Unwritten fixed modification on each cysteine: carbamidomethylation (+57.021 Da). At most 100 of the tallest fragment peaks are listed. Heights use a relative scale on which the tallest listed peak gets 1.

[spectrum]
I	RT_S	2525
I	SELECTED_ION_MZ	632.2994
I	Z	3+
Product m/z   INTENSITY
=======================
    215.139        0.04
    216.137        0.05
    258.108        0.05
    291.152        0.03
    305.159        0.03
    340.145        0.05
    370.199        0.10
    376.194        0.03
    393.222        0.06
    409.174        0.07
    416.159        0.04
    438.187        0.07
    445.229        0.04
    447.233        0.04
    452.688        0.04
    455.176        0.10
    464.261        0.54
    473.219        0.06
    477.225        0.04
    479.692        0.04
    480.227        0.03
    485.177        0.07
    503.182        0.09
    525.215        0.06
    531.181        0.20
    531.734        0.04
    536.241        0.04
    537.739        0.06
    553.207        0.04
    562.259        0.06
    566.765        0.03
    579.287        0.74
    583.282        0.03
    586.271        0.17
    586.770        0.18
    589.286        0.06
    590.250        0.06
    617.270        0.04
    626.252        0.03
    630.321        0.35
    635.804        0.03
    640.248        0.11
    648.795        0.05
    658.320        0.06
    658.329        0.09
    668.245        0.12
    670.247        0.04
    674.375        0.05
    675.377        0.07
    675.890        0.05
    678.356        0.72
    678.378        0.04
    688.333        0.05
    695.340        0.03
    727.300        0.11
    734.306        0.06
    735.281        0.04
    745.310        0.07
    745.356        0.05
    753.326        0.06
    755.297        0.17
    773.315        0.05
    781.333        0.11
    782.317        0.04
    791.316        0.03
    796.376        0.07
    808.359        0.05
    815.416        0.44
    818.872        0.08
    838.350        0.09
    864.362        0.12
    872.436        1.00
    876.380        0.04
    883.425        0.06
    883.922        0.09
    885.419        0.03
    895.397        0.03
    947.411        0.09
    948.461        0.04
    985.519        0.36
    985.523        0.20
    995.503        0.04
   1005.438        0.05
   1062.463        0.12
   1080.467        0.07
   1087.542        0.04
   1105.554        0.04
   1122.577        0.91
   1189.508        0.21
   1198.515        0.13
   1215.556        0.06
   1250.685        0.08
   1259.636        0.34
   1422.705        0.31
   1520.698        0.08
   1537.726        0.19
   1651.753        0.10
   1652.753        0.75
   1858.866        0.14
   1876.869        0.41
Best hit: ELDDYHHLGHVDAAFR (prob. 99%)
Chemical formula: C84H119N25O26
Theoretical neutral mass: 1893.8758 Da
Precursor mass error: +0.3 ppm
Cleavages seen: 13 of 15
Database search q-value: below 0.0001
Precursor neutral mass: 1893.876 Da
Residues the ladder does not order: A14-R16
Interpreted peaks: y8 = 872.436, y10 = 1122.577, y14 = 1652.753, y5 = 579.287, y6 = 678.356, y4 = 464.261, y7 = 815.416, y11++ = 630.321, y11 = 1259.636, y12 = 1422.705, y9 = 985.523, int. DDYH = 531.181, y13 = 1537.726, b6-H2O = 755.297, b9-H2O = 1062.463, b4-H2O = 455.176, y15++ M+1 = 883.922, y13-NH3 = 1520.698, a6 = 745.310, b9 = 1080.467, int. YHH = 438.187, y15++ = 883.425, y15+++ = 589.286, y5-NH3 = 562.259, y3 = 393.222, int. DAA = 258.108, b6 = 773.315, b8-H2O = 1005.438, y4-NH3 = 447.233, a2 = 215.139, y10-NH3 = 1105.554, int. HHLG = 445.229, b9-H2O++ = 531.734, int. DYH = 416.159, y2-NH3 = 305.159, y3-NH3 = 376.194

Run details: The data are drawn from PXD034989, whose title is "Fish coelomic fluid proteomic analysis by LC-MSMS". enzyme=trypsin. Spectra from timsTOF Pro.